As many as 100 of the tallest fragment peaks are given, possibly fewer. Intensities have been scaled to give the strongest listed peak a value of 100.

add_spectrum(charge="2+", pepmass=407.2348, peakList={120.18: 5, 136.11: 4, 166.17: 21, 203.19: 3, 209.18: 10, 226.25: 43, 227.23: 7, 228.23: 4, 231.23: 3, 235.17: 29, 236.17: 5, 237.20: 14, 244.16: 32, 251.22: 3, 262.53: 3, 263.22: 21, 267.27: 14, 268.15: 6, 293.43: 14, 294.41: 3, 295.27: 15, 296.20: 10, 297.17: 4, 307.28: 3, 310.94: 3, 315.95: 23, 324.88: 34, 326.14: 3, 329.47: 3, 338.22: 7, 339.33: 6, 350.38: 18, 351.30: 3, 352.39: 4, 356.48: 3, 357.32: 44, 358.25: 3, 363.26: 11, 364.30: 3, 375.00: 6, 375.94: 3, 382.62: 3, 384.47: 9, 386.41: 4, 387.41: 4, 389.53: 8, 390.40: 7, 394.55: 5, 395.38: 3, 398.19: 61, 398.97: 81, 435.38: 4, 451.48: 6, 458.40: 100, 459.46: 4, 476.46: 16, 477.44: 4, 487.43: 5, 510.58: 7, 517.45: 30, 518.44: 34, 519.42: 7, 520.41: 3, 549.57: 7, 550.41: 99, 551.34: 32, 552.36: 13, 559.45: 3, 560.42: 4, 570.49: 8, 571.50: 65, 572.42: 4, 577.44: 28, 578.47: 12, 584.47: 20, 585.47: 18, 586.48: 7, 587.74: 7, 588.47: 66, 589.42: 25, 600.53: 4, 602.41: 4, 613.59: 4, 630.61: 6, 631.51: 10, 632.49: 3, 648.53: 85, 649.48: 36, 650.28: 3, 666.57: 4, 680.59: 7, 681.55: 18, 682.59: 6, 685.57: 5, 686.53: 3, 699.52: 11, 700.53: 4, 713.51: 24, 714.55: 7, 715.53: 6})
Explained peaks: {"y1": 166.17, "y2": 237.20, "y3": 338.22, "y5": 588.47, "b2": 226.25, "b3": 363.26, "b4": 476.46, "b5": 577.44, "b6": 648.53, "b6++": 324.88, "b2-NH3": 209.18, "b4-H2O": 458.40, "b5-H2O": 559.45, "b5-NH3": 560.42, "b6-NH3": 631.51, "prec-H2O++": 398.19, "imm F": 120.18, "b3 isotope": 364.30, "b4-H2O isotope": 459.46, "b4 isotope": 477.44, "b5 isotope": 578.47, "y5 isotope": 589.42, "b6-NH3 isotope": 632.49, "b6 isotope": 649.48}
Proposed sequence: KPHLTAF
ID confidence: probable, 95%
Modifications: none; Chemical formula: C39H60N10O9; Theoretical neutral mass: 812.4545 Da; Error: +0.7 ppm

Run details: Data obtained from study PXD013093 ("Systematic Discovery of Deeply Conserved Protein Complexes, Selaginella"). The specimen is from Selaginella moellendorffii. Experimental condition: run type: fraction series; material: green tissue; extract: native protein extract, size exclusion chromatography; fraction: SEC fraction 06. Digestion enzyme: trypsin. Instrument: Orbitrap Fusion Lumos. Expect fragment mass errors of up to 0.5 m/z.